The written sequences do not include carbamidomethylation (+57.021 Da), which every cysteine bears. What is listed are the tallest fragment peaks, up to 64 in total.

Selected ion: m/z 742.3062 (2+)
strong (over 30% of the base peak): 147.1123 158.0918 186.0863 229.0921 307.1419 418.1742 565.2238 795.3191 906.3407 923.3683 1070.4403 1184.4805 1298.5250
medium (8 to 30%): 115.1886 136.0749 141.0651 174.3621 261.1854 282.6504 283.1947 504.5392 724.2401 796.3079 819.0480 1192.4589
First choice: NANNFQTEEECK
Reliability: 0.99
Competing matches: n/a
Mods: only the fixed ones
Elemental formula: C59H90N18O25S
Error: -4.5 ppm
Explained intensity: 75%
Protein match: BPTI/Kunitz domain-containing protein-like (LOC116302195, A0A6P8IKU1)
Measured neutral mass: 1482.598 Da
Termini: one end was not made by the enzyme
Order not shown by the fragments: N1-A2, T7-E8
Fragment matches:
158.0918: a2
795.3191: y6
307.1419: y2
1070.4403: y8
565.2238: y4
923.3683: y7
906.3407: y7-NH3
186.0863: b2
1184.4805: y9
1298.5250: y10
229.0921: int NN
147.1123: y1
418.1742: y3-H2O

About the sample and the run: Origin (species): Actinia fragacea. Sample details: extract: SDT buffer protein extract, trypsin digest. Proteolytic enzyme: trypsin. Source instrument: Q Exactive HF.